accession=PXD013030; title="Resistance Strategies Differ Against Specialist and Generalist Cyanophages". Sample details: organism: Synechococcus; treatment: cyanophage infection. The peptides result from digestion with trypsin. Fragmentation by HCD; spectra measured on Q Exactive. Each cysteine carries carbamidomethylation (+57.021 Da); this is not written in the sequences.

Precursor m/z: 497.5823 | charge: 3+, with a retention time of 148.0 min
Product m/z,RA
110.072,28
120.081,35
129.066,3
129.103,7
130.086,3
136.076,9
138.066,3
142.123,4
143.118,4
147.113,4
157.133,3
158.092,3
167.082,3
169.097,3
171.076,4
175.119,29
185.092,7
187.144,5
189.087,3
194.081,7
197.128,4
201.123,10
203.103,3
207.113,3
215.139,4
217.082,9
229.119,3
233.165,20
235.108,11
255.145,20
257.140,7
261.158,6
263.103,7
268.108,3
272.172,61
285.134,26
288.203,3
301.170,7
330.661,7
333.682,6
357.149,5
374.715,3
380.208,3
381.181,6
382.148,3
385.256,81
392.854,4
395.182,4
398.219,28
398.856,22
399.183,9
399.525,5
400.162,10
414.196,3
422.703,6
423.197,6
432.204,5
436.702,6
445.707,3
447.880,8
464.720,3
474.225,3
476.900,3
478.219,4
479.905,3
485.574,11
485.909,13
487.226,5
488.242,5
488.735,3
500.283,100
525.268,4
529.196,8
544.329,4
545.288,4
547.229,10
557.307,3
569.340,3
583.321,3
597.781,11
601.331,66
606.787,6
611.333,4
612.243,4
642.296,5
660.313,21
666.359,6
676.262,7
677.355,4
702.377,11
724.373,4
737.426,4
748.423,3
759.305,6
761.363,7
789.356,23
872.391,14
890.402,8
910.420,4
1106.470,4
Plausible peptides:
#1 LFHFDETTDLPR | confident, 99%
Calculated mass: 1489.7201 Da
Bond coverage: 10 of 11
Stretches of unproven order: L1-F2
Fragment matches:
mz,ion
110.07,H immonium
120.08,F immonium
158.09,y1-NH3
175.12,y1
185.09,internal-TT-H2O
189.09,internal-TD-CO
201.12,internal-DL-CO
203.10,internal-TT
217.08,internal-TD
229.12,internal-DL
233.17,a2
235.11,internal-FD-CO
255.15,y2-NH3
257.14,internal-FH-CO
261.16,b2
263.10,internal-FD
272.17,y2
285.13,internal-FH
301.17,y5++
330.66,b5++
380.21,b3-H2O
385.26,y3
395.18,b6++
398.22,b3
400.16,internal-HFD
432.20,internal-FHF
436.70,b7-H2O++
445.71,b7++
464.72,y8-H2O++
487.23,b8-H2O++
500.28,y4
545.29,b4
547.23,internal-FHFD
583.32,y5-H2O
601.33,y5
606.79,y10-H2O++
642.30,b5-H2O
660.31,b5
702.38,y6
761.36,a6
789.36,b6
872.39,b7-H2O
890.40,b7
1106.47,b9